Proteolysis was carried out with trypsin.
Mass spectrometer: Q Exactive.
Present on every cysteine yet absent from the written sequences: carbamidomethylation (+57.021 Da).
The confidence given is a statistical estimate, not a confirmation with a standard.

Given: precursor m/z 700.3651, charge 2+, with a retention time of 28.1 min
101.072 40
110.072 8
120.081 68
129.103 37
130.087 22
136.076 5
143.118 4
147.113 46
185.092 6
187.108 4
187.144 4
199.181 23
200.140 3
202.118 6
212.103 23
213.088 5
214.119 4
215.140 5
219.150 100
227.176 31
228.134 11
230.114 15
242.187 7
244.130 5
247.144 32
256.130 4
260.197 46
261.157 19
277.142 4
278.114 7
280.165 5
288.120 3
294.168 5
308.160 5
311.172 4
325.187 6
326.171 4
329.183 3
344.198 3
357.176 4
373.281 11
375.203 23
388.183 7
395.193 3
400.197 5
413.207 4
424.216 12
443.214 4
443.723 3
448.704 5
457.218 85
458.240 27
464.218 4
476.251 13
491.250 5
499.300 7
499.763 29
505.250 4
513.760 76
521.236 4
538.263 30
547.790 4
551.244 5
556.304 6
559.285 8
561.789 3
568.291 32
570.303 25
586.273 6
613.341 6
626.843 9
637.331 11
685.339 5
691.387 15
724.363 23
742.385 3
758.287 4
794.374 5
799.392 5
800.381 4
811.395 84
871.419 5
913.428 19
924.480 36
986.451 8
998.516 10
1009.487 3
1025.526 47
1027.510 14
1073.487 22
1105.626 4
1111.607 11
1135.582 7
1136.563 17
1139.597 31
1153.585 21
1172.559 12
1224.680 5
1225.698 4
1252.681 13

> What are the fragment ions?
147.11: y1, 261.16: y2, 424.22: y3, 538.26: y4, 637.33: y5, 724.36: y6, 811.40: y7, 924.48: y8, 1025.53: y9, 1153.59: y10, 247.14: b2, 375.20: b3, 476.25: b4, 129.10: y1-H2O, 130.09: y1-NH3, 244.13: y2-NH3, 521.24: y4-NH3, 794.37: y7-NH3, 1135.58: y10-H2O, 1136.56: y10-NH3, 568.29: y10-H2O++, 458.24: b4-H2O, 219.15: a2, 187.11: int. SV, 187.14: int. TI-CO, 200.14: int. VQ-CO, 202.12: int. QT-CO, 212.10: int. QT-H2O, 214.12: int. VN, 215.14: int. TI, 228.13: int. VQ, 230.11: int. QT, 278.11: int. NY, 311.17: int. VQT-H2O, 329.18: int. VQT, 388.18: int. SSVN, 464.22: int. SVNY, 101.07: immonium Q, 120.08: immonium F, 136.08: immonium Y

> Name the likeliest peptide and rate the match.
FVQTISSVNYNK (very high)
Further peaks fit a co-eluting peptide: HRYEVNNLLLK [z=2] - 260.20: y2, 294.17: b2, 373.28: y3, 586.27: b4, 685.34: b5, 799.39: b6, 913.43: b7, 1105.63: y9, 1139.60: b9, 1252.68: b10